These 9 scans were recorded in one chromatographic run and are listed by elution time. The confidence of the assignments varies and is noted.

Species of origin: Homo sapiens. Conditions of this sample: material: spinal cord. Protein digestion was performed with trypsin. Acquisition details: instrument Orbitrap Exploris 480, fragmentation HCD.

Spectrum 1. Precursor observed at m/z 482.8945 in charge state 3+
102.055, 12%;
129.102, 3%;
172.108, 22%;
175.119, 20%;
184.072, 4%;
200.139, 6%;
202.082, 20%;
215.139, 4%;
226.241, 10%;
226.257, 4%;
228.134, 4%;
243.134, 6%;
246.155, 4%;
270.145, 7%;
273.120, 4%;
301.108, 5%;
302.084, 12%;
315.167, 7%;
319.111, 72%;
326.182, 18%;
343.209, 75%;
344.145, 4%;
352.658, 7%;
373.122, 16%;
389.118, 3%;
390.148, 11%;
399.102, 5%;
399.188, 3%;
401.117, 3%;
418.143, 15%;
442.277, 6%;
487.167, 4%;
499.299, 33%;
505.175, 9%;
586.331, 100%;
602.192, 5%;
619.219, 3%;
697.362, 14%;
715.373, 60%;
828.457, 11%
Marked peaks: {"b7": 715.373, "y1": 175.119, "b7-18": 697.362, "imm E": 102.055, "b2": 200.139, "y2": 246.155}
Candidate: KAEDTAVYYC[Carbamidomethyl]AR [35%]
Measured neutral mass: 1445.662 Da

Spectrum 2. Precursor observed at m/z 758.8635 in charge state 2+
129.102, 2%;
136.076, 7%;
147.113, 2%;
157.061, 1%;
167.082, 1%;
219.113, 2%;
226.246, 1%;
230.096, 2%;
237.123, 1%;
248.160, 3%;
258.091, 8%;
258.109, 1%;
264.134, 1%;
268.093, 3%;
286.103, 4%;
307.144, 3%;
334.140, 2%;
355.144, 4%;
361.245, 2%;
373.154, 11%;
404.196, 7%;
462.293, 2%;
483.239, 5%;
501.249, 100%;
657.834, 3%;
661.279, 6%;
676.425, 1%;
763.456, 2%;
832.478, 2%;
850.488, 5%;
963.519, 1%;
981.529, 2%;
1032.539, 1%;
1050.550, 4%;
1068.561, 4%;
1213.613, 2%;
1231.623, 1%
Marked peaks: {"imm Y": 136.076, "y8": 850.488, "b3": 286.103, "y10": 1068.561, "y10-18": 1050.550, "y2": 248.160, "b3-18": 268.093, "y12^2": 657.834, "y9": 981.529, "y4": 462.293, "y7": 763.456, "y8-18": 832.478, "y1": 147.113, "y3": 361.245, "y1-18": 129.102, "int. ST[Dehydrated]Y": 334.140, "y11-18": 1213.613, "y9-18": 963.519, "y11": 1231.623, "y6": 676.425, "a3": 258.109}
Candidate: DST[Dehydrated]YSMSSTLTLTK [70%]; alternatively D[Dehydrated]STYSMSSTLTLTK [10%]; alternatively DS[Dehydrated]TYSMSSTLTLTK [10%]
The peaks do not settle the modification site.
Measured neutral mass: 1515.712 Da

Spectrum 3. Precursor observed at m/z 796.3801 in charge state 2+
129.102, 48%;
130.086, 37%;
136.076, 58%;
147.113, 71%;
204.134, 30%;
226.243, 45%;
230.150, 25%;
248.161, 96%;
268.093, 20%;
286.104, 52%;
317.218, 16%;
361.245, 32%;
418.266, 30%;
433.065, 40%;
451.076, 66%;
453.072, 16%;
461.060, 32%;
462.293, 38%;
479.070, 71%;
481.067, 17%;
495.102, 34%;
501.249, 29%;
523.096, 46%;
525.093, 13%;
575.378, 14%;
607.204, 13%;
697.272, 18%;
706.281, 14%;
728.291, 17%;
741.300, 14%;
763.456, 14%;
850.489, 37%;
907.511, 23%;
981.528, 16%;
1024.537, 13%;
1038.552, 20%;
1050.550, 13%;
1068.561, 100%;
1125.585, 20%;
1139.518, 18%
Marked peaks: {"y2": 248.161, "y1": 147.113, "imm Y": 136.076, "b3-18": 286.104, "y1-18": 129.102, "y4": 462.293, "y8": 850.489, "y1-17": 130.086, "y3": 361.245, "y2-18": 230.150, "y9": 1038.552, "y10": 1125.585, "y7": 763.456, "y5": 575.378}
Candidate: DSTYSM[Carbamidomethyl]SSTLTLTK [60%]
Measured neutral mass: 1590.746 Da

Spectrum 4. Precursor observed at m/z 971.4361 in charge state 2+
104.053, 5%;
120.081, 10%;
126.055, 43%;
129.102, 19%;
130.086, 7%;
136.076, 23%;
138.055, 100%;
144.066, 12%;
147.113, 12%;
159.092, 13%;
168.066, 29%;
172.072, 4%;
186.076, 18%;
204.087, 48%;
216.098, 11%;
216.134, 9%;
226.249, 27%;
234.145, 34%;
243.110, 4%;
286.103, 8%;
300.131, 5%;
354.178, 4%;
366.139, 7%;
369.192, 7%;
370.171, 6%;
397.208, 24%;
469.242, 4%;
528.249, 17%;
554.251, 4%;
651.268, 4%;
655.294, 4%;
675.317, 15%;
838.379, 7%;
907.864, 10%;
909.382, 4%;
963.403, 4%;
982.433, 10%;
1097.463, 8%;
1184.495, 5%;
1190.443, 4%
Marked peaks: {"imm Y": 136.076, "b3-18": 286.103, "imm M": 104.053, "y4": 554.251, "y5": 655.294}
Candidate: DSTYSMSSTLTLTKDEY [60%]
Measured neutral mass: 1940.858 Da

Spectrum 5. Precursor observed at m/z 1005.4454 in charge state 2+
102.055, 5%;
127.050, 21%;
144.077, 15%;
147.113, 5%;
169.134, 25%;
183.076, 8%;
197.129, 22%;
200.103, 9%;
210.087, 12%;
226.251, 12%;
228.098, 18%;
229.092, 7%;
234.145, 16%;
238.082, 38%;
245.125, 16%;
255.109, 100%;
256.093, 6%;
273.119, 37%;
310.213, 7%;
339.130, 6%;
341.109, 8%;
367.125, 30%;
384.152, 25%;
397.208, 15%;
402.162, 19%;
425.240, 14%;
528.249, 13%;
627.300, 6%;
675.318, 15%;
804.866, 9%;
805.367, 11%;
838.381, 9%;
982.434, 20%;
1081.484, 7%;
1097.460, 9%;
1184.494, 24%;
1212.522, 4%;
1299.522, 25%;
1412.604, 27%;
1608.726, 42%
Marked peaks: {"b2-18": 255.109, "y14": 1608.726, "b2": 273.119, "y12": 1412.604, "y11": 1299.522, "b3-18": 384.152, "int. PV-28": 169.134, "y10": 1184.494, "int. PV": 197.129, "y8": 982.434, "b3": 402.162, "y2": 234.145, "a2": 245.125, "y3": 397.208, "a1": 144.077, "y5": 675.318, "int. PVLD": 425.240, "y4": 528.249, "y14^2 iso1": 805.367, "y6": 838.381, "y14^2": 804.866, "y9": 1097.460, "int. PVL": 310.213, "b2-17": 256.093, "int. PVLDSD": 627.300, "y1": 147.113, "imm E": 102.055}
Candidate: [Carbamidomethyl]-NTEPVLDSDGSYFMYSK [70%]
Measured neutral mass: 2008.876 Da

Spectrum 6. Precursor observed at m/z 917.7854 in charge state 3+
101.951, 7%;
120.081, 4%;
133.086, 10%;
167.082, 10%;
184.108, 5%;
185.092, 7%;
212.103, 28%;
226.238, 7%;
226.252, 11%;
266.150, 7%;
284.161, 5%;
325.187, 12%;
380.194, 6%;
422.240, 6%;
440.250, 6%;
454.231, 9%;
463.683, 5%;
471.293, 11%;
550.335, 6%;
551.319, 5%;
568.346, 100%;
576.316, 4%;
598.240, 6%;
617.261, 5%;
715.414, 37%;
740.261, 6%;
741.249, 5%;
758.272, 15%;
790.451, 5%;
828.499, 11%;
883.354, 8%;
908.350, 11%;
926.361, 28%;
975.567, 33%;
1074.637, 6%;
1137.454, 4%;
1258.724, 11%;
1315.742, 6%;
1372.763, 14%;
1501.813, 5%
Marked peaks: {"y5": 568.346, "y6": 715.414, "y8": 975.567, "b7": 926.361, "int. PN": 212.103, "b5": 758.272, "y13": 1372.763, "int. PNL": 325.187, "y4": 471.293, "y7": 828.499, "y11": 1258.724, "b7-18": 908.350, "int. PS-18": 167.082, "int. PNLE": 454.231, "int. PS": 185.092, "int. PAP": 266.150, "b4": 598.240, "int. PAPN": 380.194, "y9": 1074.637, "int. PPNI": 422.240, "b5-18": 740.261, "y12": 1315.742, "int. PN-28": 184.108, "int. PSV": 284.161, "y14": 1501.813, "y5-17": 551.319, "b10-17^2": 617.261, "b5-17": 741.249, "b7^2": 463.683, "imm F": 120.081, "b9": 1137.454}
Candidate: EC[Carbamidomethyl]HK[Carbamyl]C[Carbamidomethyl]PAPNLEGGPSVFIFPPNIK [75%]; alternatively [Carbamyl]-EC[Carbamidomethyl]HKC[Carbamidomethyl]PAPNLEGGPSVFIFPPNIK [15%]
The peaks do not settle the modification site.
Measured neutral mass: 2750.334 Da

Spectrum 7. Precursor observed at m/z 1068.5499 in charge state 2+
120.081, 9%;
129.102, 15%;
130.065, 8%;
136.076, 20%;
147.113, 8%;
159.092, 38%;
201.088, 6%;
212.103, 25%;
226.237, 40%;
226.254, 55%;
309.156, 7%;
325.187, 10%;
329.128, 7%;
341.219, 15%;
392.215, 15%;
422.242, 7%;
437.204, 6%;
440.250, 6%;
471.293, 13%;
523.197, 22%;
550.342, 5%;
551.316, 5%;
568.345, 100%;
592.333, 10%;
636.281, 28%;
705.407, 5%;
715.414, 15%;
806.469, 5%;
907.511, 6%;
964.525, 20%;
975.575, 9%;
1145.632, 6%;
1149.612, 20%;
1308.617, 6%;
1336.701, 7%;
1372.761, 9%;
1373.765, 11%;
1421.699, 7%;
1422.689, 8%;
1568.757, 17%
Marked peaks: {"y5": 568.345, "b6-17": 636.281, "int. PN": 212.103, "b5-17": 523.197, "b15": 1568.757, "y1-18": 129.102, "y6": 715.414, "y4": 471.293, "y13 iso1": 1373.765, "int. PNL": 325.187, "y13": 1372.761, "y8": 975.575, "imm F": 120.081, "y1": 147.113, "b3": 329.128, "int. PPNI": 422.242, "int. PPN": 309.156, "b14": 1421.699, "b13": 1308.617, "y5-17": 551.316}
Candidate: C[Carbamidomethyl]PAPNLE[Dehydrated]GGPSVFIFPPNIK [40%]
Measured neutral mass: 2135.085 Da

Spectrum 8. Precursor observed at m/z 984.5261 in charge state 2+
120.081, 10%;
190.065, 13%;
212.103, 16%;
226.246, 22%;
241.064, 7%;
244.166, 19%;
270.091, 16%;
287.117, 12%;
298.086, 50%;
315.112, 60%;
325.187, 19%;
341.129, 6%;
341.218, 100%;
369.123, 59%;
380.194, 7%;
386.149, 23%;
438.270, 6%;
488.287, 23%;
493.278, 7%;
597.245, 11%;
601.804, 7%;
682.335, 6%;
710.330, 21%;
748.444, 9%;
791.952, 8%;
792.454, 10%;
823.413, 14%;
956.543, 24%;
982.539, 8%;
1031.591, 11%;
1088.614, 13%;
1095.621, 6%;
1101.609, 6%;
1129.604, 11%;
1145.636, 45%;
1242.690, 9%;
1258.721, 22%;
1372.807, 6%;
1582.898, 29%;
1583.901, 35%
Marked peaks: {"y3": 341.218, "b2": 315.112, "y11": 1145.636, "y15 iso1": 1583.901, "y15": 1582.898, "y4": 488.287, "b3": 386.149, "y12": 1258.721, "b6": 710.330, "int. PNL": 325.187, "y2": 244.166, "int. PN": 212.103, "b7": 823.413, "y10": 1088.614, "a1": 190.065, "a2": 287.117, "b5": 597.245, "y9": 1031.591, "y15^2 iso1": 792.454, "imm F": 120.081, "y6": 748.444, "y15^2": 791.952, "int. PAPNL": 493.278, "int. PAPN": 380.194, "a6": 682.335, "int. PNLL": 438.270}
Candidate: [Carbamidomethyl]-C[Carbamidomethyl]PAPNLLGGPSVFIFPPK [65%]
Measured neutral mass: 1967.038 Da

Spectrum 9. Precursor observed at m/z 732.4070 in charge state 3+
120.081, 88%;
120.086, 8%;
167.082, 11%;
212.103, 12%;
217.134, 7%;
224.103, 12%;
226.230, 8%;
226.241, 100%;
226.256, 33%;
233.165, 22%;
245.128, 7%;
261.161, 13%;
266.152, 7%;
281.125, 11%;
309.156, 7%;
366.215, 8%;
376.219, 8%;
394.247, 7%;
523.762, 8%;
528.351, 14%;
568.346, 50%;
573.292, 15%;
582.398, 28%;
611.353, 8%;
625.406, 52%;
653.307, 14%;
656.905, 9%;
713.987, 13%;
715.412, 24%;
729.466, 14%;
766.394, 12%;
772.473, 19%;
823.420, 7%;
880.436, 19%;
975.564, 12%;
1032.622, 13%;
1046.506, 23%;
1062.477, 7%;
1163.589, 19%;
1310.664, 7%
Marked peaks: {"imm F": 120.081, "y5": 625.406, "y13^2": 715.412, "b11-18": 1046.506, "int. FI-28": 233.165, "b12": 1163.589, "b9": 880.436, "y6": 772.473, "y4": 528.351, "b6": 653.307, "int. FI": 261.161, "y8": 1032.622, "int. PN": 212.103, "b7": 766.394, "int. PPK[Carbamyl]": 366.215, "int. FP": 245.128, "int. PAP": 266.152, "b8": 823.420, "int. FP-28": 217.134, "b13": 1310.664}
Candidate: C[Carbamidomethyl]PAPNLLGGPSVFIFPPK[Carbamyl]IK [35%]; alternatively C[Carbamidomethyl]PAPNLLGGPSVFIFPPKIK[Carbamyl] [5%]
The peaks do not settle the modification site.
Measured neutral mass: 2194.199 Da